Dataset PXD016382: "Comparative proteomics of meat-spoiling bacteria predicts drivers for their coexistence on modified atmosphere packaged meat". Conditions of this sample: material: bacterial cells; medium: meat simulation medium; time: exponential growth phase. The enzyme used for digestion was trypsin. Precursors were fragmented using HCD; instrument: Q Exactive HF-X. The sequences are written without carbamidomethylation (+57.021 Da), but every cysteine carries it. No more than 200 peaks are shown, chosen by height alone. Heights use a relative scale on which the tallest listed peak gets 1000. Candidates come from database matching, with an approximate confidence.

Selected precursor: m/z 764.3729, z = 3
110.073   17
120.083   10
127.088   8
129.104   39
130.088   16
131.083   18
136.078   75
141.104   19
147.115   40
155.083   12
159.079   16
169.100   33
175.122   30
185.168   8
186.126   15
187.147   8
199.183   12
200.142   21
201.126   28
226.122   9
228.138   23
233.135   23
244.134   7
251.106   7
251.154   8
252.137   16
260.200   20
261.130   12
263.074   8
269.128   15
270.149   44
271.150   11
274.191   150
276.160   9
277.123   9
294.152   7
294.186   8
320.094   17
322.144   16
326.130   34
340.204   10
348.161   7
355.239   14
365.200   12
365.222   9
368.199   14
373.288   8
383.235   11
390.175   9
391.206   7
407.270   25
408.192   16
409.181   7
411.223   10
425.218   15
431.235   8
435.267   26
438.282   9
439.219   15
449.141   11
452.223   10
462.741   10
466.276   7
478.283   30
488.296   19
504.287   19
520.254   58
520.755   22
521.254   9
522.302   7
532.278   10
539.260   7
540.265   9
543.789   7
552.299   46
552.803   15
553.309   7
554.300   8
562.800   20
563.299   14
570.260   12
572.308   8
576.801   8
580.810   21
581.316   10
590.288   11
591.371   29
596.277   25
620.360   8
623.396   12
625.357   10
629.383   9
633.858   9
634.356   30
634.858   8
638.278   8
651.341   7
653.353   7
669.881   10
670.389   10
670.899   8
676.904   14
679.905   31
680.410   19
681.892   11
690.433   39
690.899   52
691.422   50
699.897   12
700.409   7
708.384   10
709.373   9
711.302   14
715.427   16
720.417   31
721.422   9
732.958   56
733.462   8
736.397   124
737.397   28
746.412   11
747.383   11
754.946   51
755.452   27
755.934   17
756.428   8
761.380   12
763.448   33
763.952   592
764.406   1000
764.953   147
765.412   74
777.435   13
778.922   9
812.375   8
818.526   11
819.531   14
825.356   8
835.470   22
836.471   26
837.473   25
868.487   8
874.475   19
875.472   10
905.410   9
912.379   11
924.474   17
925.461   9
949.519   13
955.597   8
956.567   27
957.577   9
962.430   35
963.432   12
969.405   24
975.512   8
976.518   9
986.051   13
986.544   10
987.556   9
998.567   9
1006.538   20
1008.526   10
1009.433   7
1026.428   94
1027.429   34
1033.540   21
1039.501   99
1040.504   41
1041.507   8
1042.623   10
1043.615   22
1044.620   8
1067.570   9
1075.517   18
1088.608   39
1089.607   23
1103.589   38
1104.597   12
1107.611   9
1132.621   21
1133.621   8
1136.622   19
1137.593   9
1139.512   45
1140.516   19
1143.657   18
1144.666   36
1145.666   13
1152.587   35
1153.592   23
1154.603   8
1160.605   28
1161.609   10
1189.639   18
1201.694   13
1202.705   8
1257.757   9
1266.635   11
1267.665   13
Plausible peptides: {"NIHIIEGM[+15.9949]DILGGSNDGSGTM[+15.9949]K": "near certain"}
Chemical formula: C93H155N27O36S2
Calculated mass: 2290.0569 Da
Precursor error: +17.4 ppm
Matched intensity: 19%
Bonds covered: 19 of 21
Organism: Carnobacterium maltaromaticum
Fragment annotation: b9 at 1039.501; y11 at 1026.428; b9^2 at 520.254; y12 at 1139.512; b9+i at 1040.504; y1 at 147.115; y1-H2O at 129.104; b10 at 1152.587; y11-CH4SO at 962.430; y11+i at 1027.429; b6 at 720.417; b4 at 478.283; b5 at 591.371; y6 at 596.277; y10 at 969.405; b2 at 228.138; b10+i at 1153.592; b9^2+i at 520.755; a2 at 200.142; y12+i at 1140.516; y12-CH4SO at 1075.517; b8 at 924.474; immonium H at 110.073; internal GM[+15.9949]D at 320.094; y1-NH3 at 130.088; y7 at 711.302; b7 at 777.435; y11-CH4SO+i at 963.432; y12^2 at 570.260; y5-H2O^2 at 261.130; b3 at 365.200; internal EGM[+15.9949]D at 449.141; y9 at 912.379; b8^2 at 462.741; y6-CH4SO at 532.278; y4 at 452.223; y2-NH3 at 277.123; b9^2+2i at 521.254; b6+i at 721.422; y10-CH4SO at 905.410; b9+2i at 1041.507; y8 at 825.356; b10+2i at 1154.603; b10^2 at 576.801; y2 at 294.152; y5 at 539.260
Looks chimeric with: SAYSTGKPALGVGPGNVPSYIEK, charge 3, m/z 764.74; its peaks: b2 at 159.079; y2 at 276.160; b3 at 322.144; y6 at 736.397; y7 at 835.470; b10 at 976.518; y9 at 1006.538; b11 at 1033.540; y10 at 1103.589; b12 at 1132.621; y11 at 1160.605; b13 at 1189.639